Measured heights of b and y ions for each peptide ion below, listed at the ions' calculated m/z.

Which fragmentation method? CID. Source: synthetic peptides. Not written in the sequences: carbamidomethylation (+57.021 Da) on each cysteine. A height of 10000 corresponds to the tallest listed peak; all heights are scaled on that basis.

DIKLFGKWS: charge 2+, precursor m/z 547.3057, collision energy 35
229.118 500 b2
292.129 1700 y2
357.213 800 b3
401.745 200 b7(2+)
420.224 500 y3
433.250 5698 y7(2+)
470.297 2900 b4
477.246 2400 y4
489.792 8198 y8(2+)
494.784 10000 b8(2+)
617.366 1600 b5
624.314 4900 y5
674.387 400 b6
737.398 4900 y6
802.482 3501 b7
865.493 1300 y7
988.561 600 b8

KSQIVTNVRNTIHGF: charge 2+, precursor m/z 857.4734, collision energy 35
360.167 2300 y3
457.277 400 b4
473.251 400 y4
556.345 600 b5
570.828 200 b10(2+)
574.298 600 y5
579.804 100 y10(2+)
621.352 100 b11(2+)
629.339 400 y11(2+)
657.393 200 b6
677.894 700 b12(2+)
685.881 400 y12(2+)
688.341 300 y6
746.423 10000 b13(2+)
749.910 700 y13(2+)
771.436 300 b7
774.934 4299 b14(2+)
793.426 2900 y14(2+)
844.442 1500 y7
870.504 300 b8
943.511 1000 y8
1026.605 400 b9
1057.554 800 y9
1140.648 400 b10
1158.601 4099 y10
1241.696 300 b11
1257.670 1899 y11
1354.780 4099 b12
1370.754 500 y12
1498.812 100 y13

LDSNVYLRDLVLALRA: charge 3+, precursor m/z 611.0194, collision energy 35
229.118 820 b2
246.156 328 y2
272.184 492 y5(2+)
321.719 328 y6(2+)
359.240 2460 y3
430.193 4920 b4
481.259 328 b8(2+)
513.825 984 y9(2+)
529.262 1148 b5
538.772 984 b9(2+)
543.361 10000 y5
570.367 984 y10(2+)
595.314 2624 b10(2+)
642.430 4428 y6
644.848 5576 b11(2+)
651.898 4920 y11(2+)
692.325 984 b6
701.390 4756 b12(2+)
736.909 2952 b13(2+)
758.454 820 y13(2+)
793.451 656 b14(2+)
801.970 5576 y14(2+)
859.483 1148 y15(2+)
870.541 328 y8
871.502 984 b15(2+)
961.510 164 b8
1076.537 492 b9
1189.621 492 b10
1288.690 328 b11